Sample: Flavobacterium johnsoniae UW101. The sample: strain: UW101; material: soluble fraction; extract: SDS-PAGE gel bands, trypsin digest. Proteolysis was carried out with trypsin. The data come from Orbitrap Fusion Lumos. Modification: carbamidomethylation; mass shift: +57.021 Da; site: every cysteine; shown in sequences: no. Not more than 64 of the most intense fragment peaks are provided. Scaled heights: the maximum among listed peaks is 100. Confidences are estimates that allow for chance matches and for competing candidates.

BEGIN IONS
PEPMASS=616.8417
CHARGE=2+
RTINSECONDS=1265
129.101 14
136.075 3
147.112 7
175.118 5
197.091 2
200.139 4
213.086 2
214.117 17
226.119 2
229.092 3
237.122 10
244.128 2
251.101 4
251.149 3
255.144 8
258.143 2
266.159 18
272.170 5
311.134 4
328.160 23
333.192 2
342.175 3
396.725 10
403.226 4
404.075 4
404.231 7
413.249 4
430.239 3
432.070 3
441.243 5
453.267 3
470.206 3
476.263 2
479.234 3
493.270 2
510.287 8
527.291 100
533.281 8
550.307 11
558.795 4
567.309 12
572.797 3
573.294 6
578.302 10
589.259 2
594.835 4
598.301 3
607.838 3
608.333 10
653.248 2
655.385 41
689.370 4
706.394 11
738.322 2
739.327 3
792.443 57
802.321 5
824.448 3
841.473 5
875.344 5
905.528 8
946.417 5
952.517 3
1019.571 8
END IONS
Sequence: VNNLHKPSAPR 99%
Formula: C53H89N19O15
Monoisotopic mass: 1231.6786 Da
Mass error: -7.9 ppm
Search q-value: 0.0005
Taxon: Flavobacterium johnsoniae
Precursor neutral mass: 1231.669 Da
Interpreted peaks: y1 = 175.118 | b2-17 = 197.091 | b2 = 214.117 | internal-NN = 229.092 | internal-LH = 251.149 | y2-17 = 255.144 | internal-HK = 266.159 | y2 = 272.170 | b3-17 = 311.134 | b3 = 328.160 | internal-NNL = 342.175 | y7(2+) = 396.725 | a4 = 413.249 | y4 = 430.239 | b4 = 441.243 | y8(2+) = 453.267 | internal-NNLH = 479.234 | y9(2+) = 510.287 | y5 = 527.291 | a5 = 550.307 | y10-17(2+) = 558.795 | y10(2+) = 567.309 | b5 = 578.302 | prec-18(2+) = 607.838 | prec-17(2+) = 608.333 | y6 = 655.385 | b6-17 = 689.370 | b6 = 706.394 | y7 = 792.443 | y8 = 905.528 | y9 = 1019.571